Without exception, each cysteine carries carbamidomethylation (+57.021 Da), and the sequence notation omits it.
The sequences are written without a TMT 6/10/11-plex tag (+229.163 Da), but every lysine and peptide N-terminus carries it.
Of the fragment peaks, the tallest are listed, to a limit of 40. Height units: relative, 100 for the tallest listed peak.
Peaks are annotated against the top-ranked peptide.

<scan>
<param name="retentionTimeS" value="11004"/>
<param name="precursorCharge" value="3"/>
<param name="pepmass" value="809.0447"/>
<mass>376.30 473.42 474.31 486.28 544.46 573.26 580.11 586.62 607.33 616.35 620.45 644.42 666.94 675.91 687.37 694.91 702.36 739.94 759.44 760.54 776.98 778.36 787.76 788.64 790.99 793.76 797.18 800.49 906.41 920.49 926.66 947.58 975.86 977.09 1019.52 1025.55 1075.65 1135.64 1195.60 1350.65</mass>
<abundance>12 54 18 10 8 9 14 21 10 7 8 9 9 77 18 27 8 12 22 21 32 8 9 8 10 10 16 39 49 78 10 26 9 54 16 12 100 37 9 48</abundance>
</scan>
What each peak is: 486.28 (y4) | 573.26 (y5) | 616.35 (b3) | 666.94 (y12-H2O^2) | 675.91 (y12^2) | 687.37 (b4) | 694.91 (b10-H2O^2) | 702.36 (y6) | 739.94 (y13^2) | 800.49 (b5) | 906.41 (y8) | 947.58 (b6) | 1019.52 (y9) | 1075.65 (b7) | 1135.64 (b18^2) | 1350.65 (y12)
Peptide: CPEALFQPSFLGM(ox)ESCGIH
Confidence: high, 99%
Close rivals: none close
Chemical formula: C103[13C]4H162N25[15N]O32S3
Precursor mass error: +0.3 ppm
Backbone bonds with an ion: 11 of 18
Measured neutral mass: 2424.112 Da
Termini: one end was not made by the enzyme

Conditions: Origin (species): Homo sapiens. Sample details: run type: fraction series; strain: Jurkat; material: cells; health: T-cell acute lymphoblastic leukemia cell line; time: 4 hours; tmt channels: vehicle (DMSO) x3, ALV1 1 µM, ALV2 1 µM; fraction: 15. Proteolysis was carried out with trypsin. Peptides were fragmented with CID and the spectra were recorded on Orbitrap Fusion Lumos. Low-resolution MS/MS; allow 0.5 m/z on fragment masses.